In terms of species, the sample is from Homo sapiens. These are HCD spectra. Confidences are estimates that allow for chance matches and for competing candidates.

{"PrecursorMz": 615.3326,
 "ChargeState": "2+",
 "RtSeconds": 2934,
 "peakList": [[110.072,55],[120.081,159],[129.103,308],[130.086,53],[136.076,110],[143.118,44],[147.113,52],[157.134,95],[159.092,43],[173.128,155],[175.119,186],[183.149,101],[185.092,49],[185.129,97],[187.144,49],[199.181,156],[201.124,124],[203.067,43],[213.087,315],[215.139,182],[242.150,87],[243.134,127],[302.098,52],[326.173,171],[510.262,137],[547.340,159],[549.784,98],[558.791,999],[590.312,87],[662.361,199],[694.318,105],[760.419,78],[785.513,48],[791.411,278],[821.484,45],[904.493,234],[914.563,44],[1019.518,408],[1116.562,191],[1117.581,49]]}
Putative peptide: LPDLEDLMKR
Certainty: 99%
Modified residues: none
Elemental formula: C53H92N14O17S
Theoretical neutral mass: 1228.6486 Da
Bond coverage: 7 of 9
Taxon: Homo sapiens
Observed mass: 1228.651 Da
Order not shown by the fragments: L7-K9
Matched peaks:
y1	175.12
a2	183.15
int PD-CO	185.09
int PD	213.09
int LE-CO	215.14
int LE	243.13
b3	326.17
y8^2+	510.26
y4	547.34
y9-H2O^2+	549.78
y9^2+	558.79
y5	662.36
y6	791.41
y7	904.49
y8	1019.52
y9	1116.56